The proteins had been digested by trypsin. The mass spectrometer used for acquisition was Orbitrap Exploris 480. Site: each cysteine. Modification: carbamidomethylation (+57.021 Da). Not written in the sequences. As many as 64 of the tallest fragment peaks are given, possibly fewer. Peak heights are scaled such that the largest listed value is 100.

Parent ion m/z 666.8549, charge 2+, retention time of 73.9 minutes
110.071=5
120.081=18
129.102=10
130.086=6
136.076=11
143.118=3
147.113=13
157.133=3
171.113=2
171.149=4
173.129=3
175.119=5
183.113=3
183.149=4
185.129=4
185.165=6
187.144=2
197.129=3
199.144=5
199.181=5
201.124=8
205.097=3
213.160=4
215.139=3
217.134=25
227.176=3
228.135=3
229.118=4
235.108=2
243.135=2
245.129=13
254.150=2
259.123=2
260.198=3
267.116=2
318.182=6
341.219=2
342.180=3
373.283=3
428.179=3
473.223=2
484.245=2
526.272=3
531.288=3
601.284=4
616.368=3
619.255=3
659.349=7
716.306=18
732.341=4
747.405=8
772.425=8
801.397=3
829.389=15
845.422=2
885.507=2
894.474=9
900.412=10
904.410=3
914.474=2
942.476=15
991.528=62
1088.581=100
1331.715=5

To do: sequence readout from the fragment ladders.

Given a precursor m/z of 666.8549 and a charge of 2+, the neutral mass equals 1331.695 Da.

y ions: C-terminus first, starting mass water plus a proton (19.018):
y1 147.113: +128.095 = K
y2 260.198: +113.085 = L/I
y3 373.283: +113.085 = L/I
y5 616.368: +243.085 = a gap, perhaps D + Q, or E + N, or G + W
y6 747.405: +131.037 = M
y7 894.474: +147.069 = F
y8 991.528: +97.054 = P
y9 1088.581: +97.053 = P
Difference between MH+ and the last y ion: 244.12 = a gap, perhaps F + P, or L/I + M

b ladder (N-terminus first), start = proton (1.007):
b2 245.129: +244.122 = a gap, perhaps F + P, or L/I + M
b3 342.180: +97.051 = P

From these steps alone: {244.122}PPFM{243.085}LLK. Leu and Ile weigh the same, so both are written L.

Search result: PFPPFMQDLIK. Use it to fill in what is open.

244.122 = PF (calculated 244.121)
243.085 = QD (calculated 243.086)
Total: 1331.695 Da calculated, 1331.695 Da from the precursor.

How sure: 99%
Labelled peaks:
147.113 y1
260.198 y2
373.283 y3
616.368 y5
747.405 y6
894.474 y7
991.528 y8
1088.581 y9
245.129 b2
342.180 b3
129.102 y1-H2O
130.086 y1-NH3
217.134 a2
199.181 int LI-CO
201.124 int DL-CO
227.176 int LI
229.118 int DL
473.223 int PPFM
601.284 int PPFMQ
619.255 int PFMQD
716.306 int PPFMQD
732.341 int PFMQDL
120.081 F immonium